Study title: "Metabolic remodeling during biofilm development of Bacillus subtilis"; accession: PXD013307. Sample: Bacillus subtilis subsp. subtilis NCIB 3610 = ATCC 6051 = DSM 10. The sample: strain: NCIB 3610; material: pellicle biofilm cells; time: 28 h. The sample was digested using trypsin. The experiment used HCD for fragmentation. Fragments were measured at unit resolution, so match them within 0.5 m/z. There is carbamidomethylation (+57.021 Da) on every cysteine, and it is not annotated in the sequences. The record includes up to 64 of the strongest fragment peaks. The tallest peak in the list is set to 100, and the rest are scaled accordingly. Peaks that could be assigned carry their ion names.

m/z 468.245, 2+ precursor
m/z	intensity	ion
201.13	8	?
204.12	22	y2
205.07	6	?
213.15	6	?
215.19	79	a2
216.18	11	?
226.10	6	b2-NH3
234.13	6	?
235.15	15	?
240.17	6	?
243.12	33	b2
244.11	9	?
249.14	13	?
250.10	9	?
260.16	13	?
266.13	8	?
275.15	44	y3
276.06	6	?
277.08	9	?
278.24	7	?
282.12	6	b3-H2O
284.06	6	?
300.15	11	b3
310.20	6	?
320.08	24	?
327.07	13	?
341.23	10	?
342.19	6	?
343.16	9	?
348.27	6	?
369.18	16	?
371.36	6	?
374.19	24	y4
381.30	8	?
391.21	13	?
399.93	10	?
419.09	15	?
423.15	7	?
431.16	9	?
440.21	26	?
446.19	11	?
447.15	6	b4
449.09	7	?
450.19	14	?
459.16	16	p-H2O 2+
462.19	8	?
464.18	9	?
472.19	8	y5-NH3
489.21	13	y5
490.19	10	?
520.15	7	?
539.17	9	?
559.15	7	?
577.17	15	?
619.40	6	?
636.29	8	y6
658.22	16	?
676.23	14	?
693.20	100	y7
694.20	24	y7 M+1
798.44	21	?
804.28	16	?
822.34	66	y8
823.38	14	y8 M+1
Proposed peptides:
1. IEGFDVAGK (confidence 99%)
Mods: none; Molecular formula: C42H66N10O14; Monoisotopic mass: 934.4760 Da; Share of listed intensity explained: 49%; Backbone bonds with an ion: 7 of 8; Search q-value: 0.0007; Measured neutral mass: 934.475 Da; Order taken from the database: G8-K9